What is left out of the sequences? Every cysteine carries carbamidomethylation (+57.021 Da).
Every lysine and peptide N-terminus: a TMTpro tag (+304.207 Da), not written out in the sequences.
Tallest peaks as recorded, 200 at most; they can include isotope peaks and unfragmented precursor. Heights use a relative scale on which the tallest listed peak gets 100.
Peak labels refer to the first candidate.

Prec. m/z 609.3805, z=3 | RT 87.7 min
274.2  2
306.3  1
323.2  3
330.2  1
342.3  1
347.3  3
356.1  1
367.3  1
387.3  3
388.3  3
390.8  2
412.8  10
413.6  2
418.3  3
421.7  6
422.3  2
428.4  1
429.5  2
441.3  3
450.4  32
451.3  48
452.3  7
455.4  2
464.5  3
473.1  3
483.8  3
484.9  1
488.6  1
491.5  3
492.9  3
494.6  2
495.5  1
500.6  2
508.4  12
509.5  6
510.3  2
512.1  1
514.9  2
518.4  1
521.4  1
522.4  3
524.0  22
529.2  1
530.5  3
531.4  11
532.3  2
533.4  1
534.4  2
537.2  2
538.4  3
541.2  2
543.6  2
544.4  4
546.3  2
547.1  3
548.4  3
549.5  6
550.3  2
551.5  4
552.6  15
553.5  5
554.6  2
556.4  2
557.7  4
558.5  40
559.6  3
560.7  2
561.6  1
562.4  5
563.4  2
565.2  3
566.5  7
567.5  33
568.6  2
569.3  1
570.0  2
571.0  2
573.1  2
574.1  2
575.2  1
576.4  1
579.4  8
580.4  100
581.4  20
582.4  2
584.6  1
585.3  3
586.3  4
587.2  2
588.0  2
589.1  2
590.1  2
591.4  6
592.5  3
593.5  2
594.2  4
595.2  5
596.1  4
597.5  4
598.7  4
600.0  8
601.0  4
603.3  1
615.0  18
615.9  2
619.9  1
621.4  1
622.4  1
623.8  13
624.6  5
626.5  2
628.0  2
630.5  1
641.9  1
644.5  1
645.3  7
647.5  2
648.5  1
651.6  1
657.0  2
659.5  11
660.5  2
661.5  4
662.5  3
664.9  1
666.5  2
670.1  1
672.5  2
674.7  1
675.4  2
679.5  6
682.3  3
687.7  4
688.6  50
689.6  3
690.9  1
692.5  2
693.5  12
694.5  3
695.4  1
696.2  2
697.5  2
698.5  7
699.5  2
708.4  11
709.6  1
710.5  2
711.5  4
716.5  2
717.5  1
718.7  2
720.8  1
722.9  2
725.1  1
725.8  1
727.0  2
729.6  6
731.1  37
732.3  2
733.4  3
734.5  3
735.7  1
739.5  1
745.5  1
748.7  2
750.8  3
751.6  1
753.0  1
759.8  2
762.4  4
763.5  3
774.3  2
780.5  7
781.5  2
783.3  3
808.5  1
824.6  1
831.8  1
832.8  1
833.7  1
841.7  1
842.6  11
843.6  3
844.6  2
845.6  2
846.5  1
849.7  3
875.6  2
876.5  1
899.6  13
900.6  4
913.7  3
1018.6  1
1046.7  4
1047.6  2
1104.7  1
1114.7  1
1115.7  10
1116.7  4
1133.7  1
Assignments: 451.3 y1 +K | 580.4 y2 +E | 693.5 y3 +I | 780.5 y4 +S | 418.3 b1 +I | 531.4 b2 +L | 729.6 b4 +PT | 842.6 b5 +I | 899.6 b6 +G | 450.4 b6²⁺ | 1046.7 b7 +F | 524.0 b7²⁺ | 567.5 b8²⁺ +S | 623.8 b9²⁺ +I | 688.6 b10²⁺ +E | 562.4 y2-H2O | 711.5 b4-H2O | 412.8 b5-H2O²⁺ | 1115.7 b8-H2O | 558.5 b8-H2O²⁺ | 615.0 b9-H2O²⁺ | 452.3 y1 M+1 | 532.3 b2 M+1 | 581.4 y2 M+1 | 694.5 y3 M+1 | 781.5 y4 M+1 | 843.6 b5 M+1 | 900.6 b6 M+1 | 1047.6 b7 M+1 | 1116.7 b8-H2O M+1
Top hit: ILPTIGFSIEK
Confidence in the match: 99%
Other possibilities: nothing close
Modified residues: only the fixed ones
Monoisotopic mass: 1825.1210 Da
Mass error: -0.7 ppm
Explained intensity: 51%
Bond coverage: 9 of 10
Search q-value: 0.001
Neutral mass: 1825.120 Da

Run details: The sample is from Homo sapiens. Recorded for this sample: material: retina (macular punch inferior to fovea); mixed in multiplex: post-mortem interval 12 h and 18 h, 7 donors; fraction: high pH fraction 40% acetonitrile. Protease for the digest: trypsin. Acquisition details: instrument Orbitrap Eclipse, fragmentation CID. Expect fragment mass errors of up to 0.5 m/z.